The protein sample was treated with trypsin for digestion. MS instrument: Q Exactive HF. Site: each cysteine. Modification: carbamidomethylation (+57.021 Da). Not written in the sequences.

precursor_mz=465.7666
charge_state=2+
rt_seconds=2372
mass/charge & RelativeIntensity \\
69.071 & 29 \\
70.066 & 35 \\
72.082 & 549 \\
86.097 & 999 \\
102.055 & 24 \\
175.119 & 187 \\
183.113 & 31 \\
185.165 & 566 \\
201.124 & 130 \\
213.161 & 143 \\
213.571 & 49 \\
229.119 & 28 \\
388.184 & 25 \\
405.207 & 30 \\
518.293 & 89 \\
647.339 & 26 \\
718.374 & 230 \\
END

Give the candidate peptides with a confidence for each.
1. VIAEITER, 0.99

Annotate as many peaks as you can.
mz,ion
72.08,Imm-V
86.10,Imm-L/I
102.06,Imm-E
175.12,y1
185.17,a2
213.16,b2
388.18,y3-NH3
405.21,y3
518.29,y4
647.34,y5
718.37,y6

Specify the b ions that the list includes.
b2.

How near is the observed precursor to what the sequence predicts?
With a calculated m/z of 465.7664, the error comes to +0.5 ppm.

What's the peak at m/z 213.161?
The peak at m/z 213.161 belongs to b2, i.e. the first 2 residues (VI), charge 1+.